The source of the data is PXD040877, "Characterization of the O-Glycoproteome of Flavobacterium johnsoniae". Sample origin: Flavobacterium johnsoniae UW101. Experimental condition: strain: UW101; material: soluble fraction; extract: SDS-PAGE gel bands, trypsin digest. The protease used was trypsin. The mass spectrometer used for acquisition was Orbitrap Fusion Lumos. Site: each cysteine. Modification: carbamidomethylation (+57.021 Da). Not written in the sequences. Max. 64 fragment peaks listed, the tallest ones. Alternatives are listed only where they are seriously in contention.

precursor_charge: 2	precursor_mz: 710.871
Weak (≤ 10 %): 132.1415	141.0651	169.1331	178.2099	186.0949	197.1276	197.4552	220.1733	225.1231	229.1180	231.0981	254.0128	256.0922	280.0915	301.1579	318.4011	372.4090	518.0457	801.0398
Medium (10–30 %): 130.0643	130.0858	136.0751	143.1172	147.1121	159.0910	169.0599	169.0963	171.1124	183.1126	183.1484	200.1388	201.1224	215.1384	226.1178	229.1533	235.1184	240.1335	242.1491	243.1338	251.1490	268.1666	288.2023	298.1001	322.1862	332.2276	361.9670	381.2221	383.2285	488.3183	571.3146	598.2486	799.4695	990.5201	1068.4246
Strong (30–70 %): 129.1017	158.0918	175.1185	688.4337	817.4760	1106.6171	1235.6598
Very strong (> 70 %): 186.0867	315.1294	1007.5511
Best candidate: NAEVW(kyn)ESLSIIR
Confidence: 0.90
Theoretical neutral mass: 1419.7358 Da
Share of listed intensity explained: 55%
Bonds covered: 8 of 11
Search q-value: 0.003
Source protein: NADH-quinone oxidoreductase subunit D (nuoD, A5FKI7)
Species: Flavobacterium johnsoniae
Order taken from the database: N1-A2, S7-L8, S9-I10
Assigned peaks:
- y1, 175.1185
- y2, 288.2023
- y4, 488.3183
- y6, 688.4337
- y7, 817.4760
- y8, 1007.5511
- y9, 1106.6171
- y10, 1235.6598
- b2, 186.0867
- b3, 315.1294
- y7-H2O, 799.4695
- y8-NH3, 990.5201
- b2-NH3, 169.0599
- b3-NH3, 298.1001
- a2, 158.0918
- internal-SL-H2O, 183.1126
- internal-SL, 201.1224
- internal-EV, 229.1180
- W immonium, 159.0910